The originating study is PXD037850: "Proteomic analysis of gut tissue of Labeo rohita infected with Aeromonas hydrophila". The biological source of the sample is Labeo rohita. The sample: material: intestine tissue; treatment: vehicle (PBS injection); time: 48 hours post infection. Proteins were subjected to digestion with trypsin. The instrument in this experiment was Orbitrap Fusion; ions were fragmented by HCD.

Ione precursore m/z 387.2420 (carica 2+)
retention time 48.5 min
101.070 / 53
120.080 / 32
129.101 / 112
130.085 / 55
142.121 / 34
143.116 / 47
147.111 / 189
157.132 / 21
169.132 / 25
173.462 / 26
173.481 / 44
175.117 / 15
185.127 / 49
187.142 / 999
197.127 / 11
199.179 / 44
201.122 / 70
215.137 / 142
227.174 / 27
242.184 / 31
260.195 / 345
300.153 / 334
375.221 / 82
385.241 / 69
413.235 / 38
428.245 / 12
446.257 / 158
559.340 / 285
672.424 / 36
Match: TLIADIK
Certainty: near certain
PTMs: none | Monoisotopic mass: 772.4695 Da | Precursor error: -0.0 ppm | Intensity explained: 88% | Bond coverage: 6 of 6 | From protein: Erythroid membrane-associated protein (H4Q32_000707, A0ABQ8LLX4) | Residues: 4-10 | Order not fixed by the main ion series: none
Fragment ions: 147.111 y1, 260.195 y2, 375.221 y3, 446.257 y4, 559.340 y5, 672.424 y6, 215.137 b2, 129.101 y1-H2O, 130.085 y1-NH3, 242.184 y2-H2O, 428.245 y4-H2O, 197.127 b2-H2O, 187.142 a2, 157.132 internal-IA-CO, 185.127 internal-IA, 199.179 internal-LI-CO, 227.174 internal-LI, 300.153 internal-IAD, 413.235 internal-LIAD